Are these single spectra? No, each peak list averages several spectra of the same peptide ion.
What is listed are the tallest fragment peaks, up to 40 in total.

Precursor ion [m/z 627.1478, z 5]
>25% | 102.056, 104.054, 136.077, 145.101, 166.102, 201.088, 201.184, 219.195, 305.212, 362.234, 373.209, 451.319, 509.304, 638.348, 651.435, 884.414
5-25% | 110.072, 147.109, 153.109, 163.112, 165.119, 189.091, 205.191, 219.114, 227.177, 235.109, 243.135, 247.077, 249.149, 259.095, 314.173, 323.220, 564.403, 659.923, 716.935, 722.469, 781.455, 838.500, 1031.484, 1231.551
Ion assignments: immonium E 102.056 | immonium M 104.054 | immonium Y 136.077 | int AE 201.088 | int FA 219.114 | int LL 227.177 | int EL 243.135 | int MD 247.077 | cleaved tag 305.212 | int AEL 314.173 | b1 362.234 | y1 451.319 | b2 509.304 | y2 564.403 | b3 638.348 | y3 651.435 | y7^2 716.935 | y4 722.469 | y8^2 781.455 | b5 884.414 | b6 1031.484 | b8 1231.551
Interpretation: [iTRAQ8plex]-GFEMDFAELLLEDYK[iTRAQ8plex]ASLK[iTRAQ8plex]
Certainty: almost certain, 99%
Other contenders: none in contention
Modifications: an iTRAQ 8-plex tag on the N-terminus, an iTRAQ 8-plex tag on K15 and an iTRAQ 8-plex tag on K19 | Chemical formula: C123[13C]21H227N30[15N]3O41S | Monoisotopic mass: 3130.7029 Da | Intensity explained: 62%

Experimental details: Sample organism: Escherichia coli. Precursor fragmentation: HCD.